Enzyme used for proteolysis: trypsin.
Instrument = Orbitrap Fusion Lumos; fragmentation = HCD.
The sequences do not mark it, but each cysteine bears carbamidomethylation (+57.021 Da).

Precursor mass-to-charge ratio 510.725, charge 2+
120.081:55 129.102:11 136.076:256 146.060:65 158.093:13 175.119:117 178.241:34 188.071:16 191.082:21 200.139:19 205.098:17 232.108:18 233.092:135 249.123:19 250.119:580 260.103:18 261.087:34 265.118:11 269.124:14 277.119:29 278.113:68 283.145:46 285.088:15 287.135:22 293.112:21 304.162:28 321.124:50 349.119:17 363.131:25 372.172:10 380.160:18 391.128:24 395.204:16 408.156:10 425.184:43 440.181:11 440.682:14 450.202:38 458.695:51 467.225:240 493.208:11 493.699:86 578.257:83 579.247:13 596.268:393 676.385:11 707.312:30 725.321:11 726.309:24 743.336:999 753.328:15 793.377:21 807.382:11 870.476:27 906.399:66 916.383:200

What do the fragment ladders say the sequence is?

The precursor m/z of 510.725 at charge 2+ translates to a neutral mass of 1019.435 Da.

Here is the y series, read from the C-terminus and starting from water plus a proton (19.018):
y1 175.119: +156.101 = R
y2 304.162: +129.043 = E
y3 467.225: +163.063 = Y
y4 596.268: +129.043 = E
y5 743.336: +147.068 = F
y6 906.399: +163.063 = Y
Difference between MH+ and the last y ion: 114.04 = N

b series, read from the N-terminus, beginning at a proton (1.007):
b2 278.113: +277.106 = a gap, perhaps N + Y
b3 425.184: +147.071 = F

Peptide matched to the spectrum: NYFEYER, computed mass 1019.435 Da.

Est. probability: 99%
Marked peaks: 120.081 = imm(F) | 136.076 = imm(Y) | 158.093 = y1-NH3 | 175.119 = y1 | 249.123 = int(FE-CO) | 250.119 = a2 | 260.103 = b2-H2O | 261.087 = b2-NH3 | 265.118 = int(EY-CO) | 277.119 = int(FE) | 278.113 = b2 | 287.135 = y2-NH3 | 293.112 = int(EY) | 304.162 = y2 | 372.172 = y5(2+) | 408.156 = b3-NH3 | 425.184 = b3 | 440.181 = int(YFE) | 450.202 = y3-NH3 | 467.225 = y3 | 578.257 = y4-H2O | 579.247 = y4-NH3 | 596.268 = y4 | 725.321 = y5-H2O | 726.309 = y5-NH3 | 743.336 = y5 | 906.399 = y6